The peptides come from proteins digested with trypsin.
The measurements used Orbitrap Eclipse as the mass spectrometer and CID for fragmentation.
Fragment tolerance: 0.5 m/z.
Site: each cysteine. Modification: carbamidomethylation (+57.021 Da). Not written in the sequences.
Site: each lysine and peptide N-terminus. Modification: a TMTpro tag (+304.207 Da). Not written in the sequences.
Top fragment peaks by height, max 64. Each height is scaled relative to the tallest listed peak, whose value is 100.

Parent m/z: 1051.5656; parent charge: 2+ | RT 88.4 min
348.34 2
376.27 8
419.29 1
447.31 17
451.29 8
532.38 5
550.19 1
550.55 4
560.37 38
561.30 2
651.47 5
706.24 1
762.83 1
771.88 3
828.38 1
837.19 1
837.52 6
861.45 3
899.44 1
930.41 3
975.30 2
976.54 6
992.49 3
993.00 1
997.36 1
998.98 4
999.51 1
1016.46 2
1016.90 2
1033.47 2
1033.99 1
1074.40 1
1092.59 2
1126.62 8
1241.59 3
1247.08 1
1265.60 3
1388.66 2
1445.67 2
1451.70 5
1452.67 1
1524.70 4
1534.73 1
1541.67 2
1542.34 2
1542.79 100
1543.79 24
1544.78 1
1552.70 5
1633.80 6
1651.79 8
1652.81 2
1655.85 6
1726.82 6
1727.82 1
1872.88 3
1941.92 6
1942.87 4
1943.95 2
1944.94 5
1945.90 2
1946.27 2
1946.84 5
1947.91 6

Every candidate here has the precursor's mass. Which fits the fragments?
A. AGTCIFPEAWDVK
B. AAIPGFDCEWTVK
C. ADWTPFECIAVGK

B = AAIPGFDCEWTVK.

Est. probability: 99%
Peak annotations: 451.29 (y1) | 550.55 (y2) | 651.47 (y3) | 837.52 (y4) | 1126.62 (y6) | 1241.59 (y7) | 1445.67 (y9) | 1542.79 (y10) | 771.88 (y10++) | 1655.85 (y11) | 1726.82 (y12) | 376.27 (b1) | 447.31 (b2) | 560.37 (b3) | 861.45 (b6) | 976.54 (b7) | 1265.60 (b9) | 1451.70 (b10) | 1552.70 (b11) | 1651.79 (b12) | 1534.73 (b11-H2O) | 1633.80 (b12-H2O) | 348.34 (a1) | 419.29 (a2) | 561.30 (b3 isotope) | 1452.67 (b10 isotope) | 1543.79 (y10 isotope) | 1652.81 (b12 isotope) | 1727.82 (y12 isotope)